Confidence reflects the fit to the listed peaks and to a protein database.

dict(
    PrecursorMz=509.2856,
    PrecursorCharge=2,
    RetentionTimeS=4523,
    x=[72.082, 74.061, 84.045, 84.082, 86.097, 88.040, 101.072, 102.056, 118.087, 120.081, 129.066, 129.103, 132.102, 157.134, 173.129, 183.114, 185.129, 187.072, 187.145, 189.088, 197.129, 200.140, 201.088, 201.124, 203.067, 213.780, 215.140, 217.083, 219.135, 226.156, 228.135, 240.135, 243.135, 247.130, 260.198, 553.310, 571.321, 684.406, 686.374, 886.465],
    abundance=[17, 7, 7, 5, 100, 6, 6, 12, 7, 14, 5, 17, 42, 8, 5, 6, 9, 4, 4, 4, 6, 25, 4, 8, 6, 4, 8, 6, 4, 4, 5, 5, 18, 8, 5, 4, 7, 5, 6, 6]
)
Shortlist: {"TLARELSDL": "leaning, 65%", "ALNKSGLSDL": "doubtful, 35%"}
Different peptides fit this precursor.
Observed mass: 1016.557 Da
Ion assignments for the first candidate:
a1	74.061
E-H2O immonium	84.045
L/I immonium	86.097
D immonium	88.040
E immonium	102.056
y1	132.102
int. LA-CO	157.134
int. LS-CO	173.129
int. LS-H2O	183.114
int. LA	185.129
a2	187.145
b2-H2O	197.129
int. LS	201.124
int. SD	203.067
b2	215.140
int. EL	243.135
y2	247.130
b5-H2O	553.310
b5	571.321
b6	684.406
b8	886.465

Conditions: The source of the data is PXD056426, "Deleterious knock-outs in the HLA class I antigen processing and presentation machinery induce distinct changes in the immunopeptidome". Sample organism: Homo sapiens. Sample conditions: strain: HAP1; material: cultured cells; extract: HLA class I immunopeptides (W6/32 immunoprecipitation). Undigested sample; no protease applied. Fragmentation was carried out by HCD, with Q Exactive HF as the instrument.